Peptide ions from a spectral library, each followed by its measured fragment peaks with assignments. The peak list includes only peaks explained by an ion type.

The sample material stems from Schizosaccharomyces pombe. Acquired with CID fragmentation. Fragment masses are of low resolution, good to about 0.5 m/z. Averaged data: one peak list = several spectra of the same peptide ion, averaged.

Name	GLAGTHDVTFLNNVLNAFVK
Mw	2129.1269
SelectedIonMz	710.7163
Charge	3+
1. 393.4 <8> <y3>
2. 464.3 <7> <y4>
3. 547.8 <8> <b11-18^2>
4. 557.0 <12> <b11^2>
5. 578.4 <17> <y5>
6. 614.1 <7> <b12^2>
7. 671.0 <19> <b13^2>
8. 691.4 <100> <y6>
9. 692.5 <33> <y6 M+1>
10. 720.6 <11> <b14^2>
11. 751.5 <7> <b8>
12. 768.1 <9> <b15-18^2>
13. 777.2 <13> <b15^2>
14. 790.5 <16> <y7>
15. 834.0 <9> <b16^2>
16. 852.4 <9> <b9>
17. 869.7 <23> <b17^2>
18. 904.6 <11> <y8>
19. 943.3 <25> <b18^2>
20. 984.0 <35> <b19-18^2 or b19-17^2>
21. 992.7 <60> <b19^2>
22. 999.4 <8> <b10>
23. 1018.5 <14> <y9>
24. 1112.5 <7> <b11>
Estimated probability: 0.99

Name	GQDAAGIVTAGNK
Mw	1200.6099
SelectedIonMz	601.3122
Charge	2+
1. 301.2 <9> <b3>
2. 318.2 <11> <y3>
3. 354.1 <8> <b4-18>
4. 372.2 <10> <b4>
5. 389.3 <20> <y4>
6. 426.2 <9> <b5-17>
7. 443.2 <21> <b5>
8. 490.3 <48> <y5>
9. 571.3 <9> <y6-18>
10. 572.3 <15> <y6-17>
11. 613.3 <9> <b7>
12. 694.2 <8> <b8-18>
13. 702.5 <18> <y7>
14. 712.3 <20> <b8>
15. 759.4 <100> <y8>
16. 760.5 <25> <y8 M+1>
17. 813.5 <14> <b9>
18. 830.4 <46> <y9>
19. 831.5 <13> <y9 M+1>
20. 884.3 <11> <b10>
21. 901.5 <16> <y10>
22. 1016.5 <33> <y11>
23. 1017.6 <12> <y11 M+1>
Estimated probability: 0.99

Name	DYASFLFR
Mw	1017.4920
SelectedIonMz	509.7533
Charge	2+
1. 251.2 <46> <a2>
2. 279.1 <35> <b2>
3. 322.2 <29> <y2 or a3>
4. 350.0 <23> <b3>
5. 435.4 <27> <y3>
6. 437.1 <18> <b4>
7. 500.6 <92> <parent-18^2>
8. 582.4 <34> <y4>
9. 669.3 <69> <y5>
10. 697.3 <18> <b6>
11. 740.4 <100> <y6>
12. 844.2 <13> <b7>
Estimated probability: 0.99

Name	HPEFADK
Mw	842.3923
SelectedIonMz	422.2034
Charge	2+
1. 147.2 <3> <y1>
2. 235.1 <7> <b2>
3. 346.1 <3> <b3-18>
4. 353.8 <11> <y6^2>
5. 413.3 <100> <parent-18^2>
6. 591.3 <2> <y5-18>
7. 609.3 <6> <y5>
8. 610.3 <1> <y5 M+1>
9. 679.3 <9> <b6-18>
10. 680.3 <3> <b6-18 M+1>
11. 697.2 <7> <b6>
12. 706.3 <35> <y6>
13. 707.4 <9> <y6 M+1>
Estimated probability: 0.99

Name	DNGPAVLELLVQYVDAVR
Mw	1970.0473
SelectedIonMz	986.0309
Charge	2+
1. 345.4 <14> <y3>
2. 460.4 <48> <y4>
3. 559.3 <29> <y5>
4. 722.4 <52> <y6>
5. 850.4 <100> <y7>
6. 891.5 <30> <b9-18>
7. 909.5 <16> <b9>
8. 949.4 <89> <y8>
9. 1005.5 <25> <b10-17>
10. 1022.5 <13> <b10>
11. 1062.6 <48> <y9>
12. 1063.7 <27> <y9 M+1>
13. 1103.6 <34> <b11-18>
14. 1121.5 <39> <b11>
15. 1175.7 <11> <y10>
16. 1249.5 <17> <b12>
17. 1304.6 <34> <y11>
18. 1305.7 <21> <y11 M+1>
19. 1412.7 <38> <b13>
20. 1413.7 <11> <b13 M+1>
21. 1417.8 <68> <y12>
22. 1418.8 <30> <y12 M+1>
23. 1511.6 <29> <b14>
24. 1779.0 <25> <b17-18>
25. 1796.8 <44> <b17>
Estimated probability: 0.99